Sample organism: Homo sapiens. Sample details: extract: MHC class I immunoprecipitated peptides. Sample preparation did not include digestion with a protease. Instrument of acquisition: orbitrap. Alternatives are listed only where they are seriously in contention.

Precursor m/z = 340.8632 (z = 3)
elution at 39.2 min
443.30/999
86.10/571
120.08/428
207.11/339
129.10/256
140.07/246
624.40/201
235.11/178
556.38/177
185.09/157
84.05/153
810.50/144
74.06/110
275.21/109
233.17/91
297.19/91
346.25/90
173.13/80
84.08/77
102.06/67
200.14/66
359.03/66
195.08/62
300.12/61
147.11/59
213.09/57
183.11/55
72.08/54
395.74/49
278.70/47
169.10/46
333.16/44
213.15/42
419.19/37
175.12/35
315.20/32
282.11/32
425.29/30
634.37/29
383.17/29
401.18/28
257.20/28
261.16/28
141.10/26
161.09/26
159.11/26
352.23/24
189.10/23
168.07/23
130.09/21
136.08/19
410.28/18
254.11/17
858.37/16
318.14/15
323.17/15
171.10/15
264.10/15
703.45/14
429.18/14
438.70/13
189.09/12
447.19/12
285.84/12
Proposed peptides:
  ETSFLPAKK (high)
Mods: none; Precursor error: +2.6 ppm; Explained intensity: 73%; Bonds covered: 7 of 8; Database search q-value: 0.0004; From protein: ATP-dependent DNA helicase DDX31 (DDX31, Q9H8H2); Protein positions: 153-161; Observed mass: 1019.568 Da; Order taken from the database: E1-T2
Matched peaks:
147.11: y1
74.06: y1^2
275.21: y2
346.25: y3
443.30: y4
556.38: y5
278.70: y5^2
703.45: y6
352.23: y6^2
395.74: y7^2
129.10: y1-H2O
130.09: y1-NH3
257.20: y2-H2O
425.29: y4-H2O
213.09: b2-H2O
300.12: b3-H2O
447.19: b4-H2O
102.06: a1
141.10: PA-CO internal
161.09: TS-CO internal
169.10: PA internal
189.09: TS internal
200.14: AK internal
207.11: SF-CO internal
233.17: FL-CO internal
235.11: SF internal
261.16: FL internal
297.19: PAK internal
410.28: LPAK internal
84.05: immonium E-H2O
84.08: immonium K-NH3
86.10: immonium L/I
120.08: immonium F